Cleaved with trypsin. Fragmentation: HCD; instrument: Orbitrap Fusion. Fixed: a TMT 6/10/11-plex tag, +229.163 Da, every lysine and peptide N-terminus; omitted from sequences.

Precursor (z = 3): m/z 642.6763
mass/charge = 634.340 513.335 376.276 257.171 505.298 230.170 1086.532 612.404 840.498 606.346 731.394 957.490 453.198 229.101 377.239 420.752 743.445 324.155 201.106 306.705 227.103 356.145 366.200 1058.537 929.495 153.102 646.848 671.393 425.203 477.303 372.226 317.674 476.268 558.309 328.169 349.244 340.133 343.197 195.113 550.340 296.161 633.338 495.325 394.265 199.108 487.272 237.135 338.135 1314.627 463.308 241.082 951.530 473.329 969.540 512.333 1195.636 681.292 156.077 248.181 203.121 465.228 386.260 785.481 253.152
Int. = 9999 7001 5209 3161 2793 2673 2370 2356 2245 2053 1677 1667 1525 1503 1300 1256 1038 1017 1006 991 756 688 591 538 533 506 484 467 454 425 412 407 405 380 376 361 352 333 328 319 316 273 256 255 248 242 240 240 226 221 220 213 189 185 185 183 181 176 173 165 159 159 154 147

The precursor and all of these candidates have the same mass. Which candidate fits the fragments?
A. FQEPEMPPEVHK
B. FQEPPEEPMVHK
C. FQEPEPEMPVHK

Option B. Tally of matched b and y ions: 12 for A, 19 for B and 17 for C.

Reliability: 99%
Fragment assignments: 195.113 -> int. PP | 199.108 -> int. EP-CO | 201.106 -> int. PM-CO | 227.103 -> int. EP | 229.101 -> int. PM | 230.170 -> cleaved tag | 237.135 -> int. VH | 257.171 -> y2++ | 306.705 -> y3++ | 324.155 -> int. EPP | 328.169 -> int. PMV | 338.135 -> int. PEE-H2O | 349.244 -> a1 | 356.145 -> int. PEE | 372.226 -> y4++ | 376.276 -> y1 | 377.239 -> b1 | 420.752 -> y5++ | 453.198 -> int. EPPE | 465.228 -> int. PMVH | 476.268 -> y6-H2O++ | 477.303 -> a2 | 495.325 -> y2-H2O | 505.298 -> b2 | 513.335 -> y2 | 606.346 -> a3 | 612.404 -> y3 | 634.340 -> b3 | 646.848 -> y9++ | 681.292 -> int. PPEEPM | 731.394 -> b4 | 743.445 -> y4 | 840.498 -> y5 | 929.495 -> a6 | 951.530 -> y6-H2O | 957.490 -> b6 | 969.540 -> y6 | 1058.537 -> a7 | 1086.532 -> b7 | 1195.636 -> y8 | 1314.627 -> b9